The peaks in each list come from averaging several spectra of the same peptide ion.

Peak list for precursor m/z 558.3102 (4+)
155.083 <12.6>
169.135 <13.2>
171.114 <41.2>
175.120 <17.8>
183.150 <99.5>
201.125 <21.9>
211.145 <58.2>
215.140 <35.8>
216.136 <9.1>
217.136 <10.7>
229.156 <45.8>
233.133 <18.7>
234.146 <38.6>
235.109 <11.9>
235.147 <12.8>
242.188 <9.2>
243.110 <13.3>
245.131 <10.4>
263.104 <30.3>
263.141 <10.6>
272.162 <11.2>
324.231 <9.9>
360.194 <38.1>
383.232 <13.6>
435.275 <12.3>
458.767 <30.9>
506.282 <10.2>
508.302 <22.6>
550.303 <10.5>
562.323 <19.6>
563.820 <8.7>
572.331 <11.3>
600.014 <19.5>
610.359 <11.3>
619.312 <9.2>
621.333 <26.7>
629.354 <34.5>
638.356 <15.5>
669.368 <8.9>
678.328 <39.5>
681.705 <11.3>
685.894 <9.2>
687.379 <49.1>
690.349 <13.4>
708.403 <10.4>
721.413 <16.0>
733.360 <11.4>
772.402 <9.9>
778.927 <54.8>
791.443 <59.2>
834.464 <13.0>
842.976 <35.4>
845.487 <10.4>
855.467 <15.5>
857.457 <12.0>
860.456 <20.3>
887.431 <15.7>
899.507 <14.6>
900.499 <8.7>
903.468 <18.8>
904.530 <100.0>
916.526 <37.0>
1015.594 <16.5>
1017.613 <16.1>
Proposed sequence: GIFDIKDAINQVADRLNISK [very high]
PTMs: none
Formula: C98H164N28O31
Theoretical neutral mass: 2229.2117 Da
Labelled peaks: y2 234.146, y7 845.487, y8 916.526, y8 2+ 458.767, y9 1015.594, y9 2+ 508.302, y10 2+ 572.331, y11 2+ 629.354, y12 2+ 685.894, y13 2+ 721.413, y14 2+ 778.927, y15 2+ 842.976, y15 3+ 562.323, y16 3+ 600.014, y17 3+ 638.356, y18 3+ 687.379, b2 171.114, b8 860.456, y2-H2O 216.136, y10-NH3 2+ 563.820, y15-NH3 2+ 834.464, y2 isotope 235.147

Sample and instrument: Biological source: Escherichia coli. Precursors were fragmented using HCD.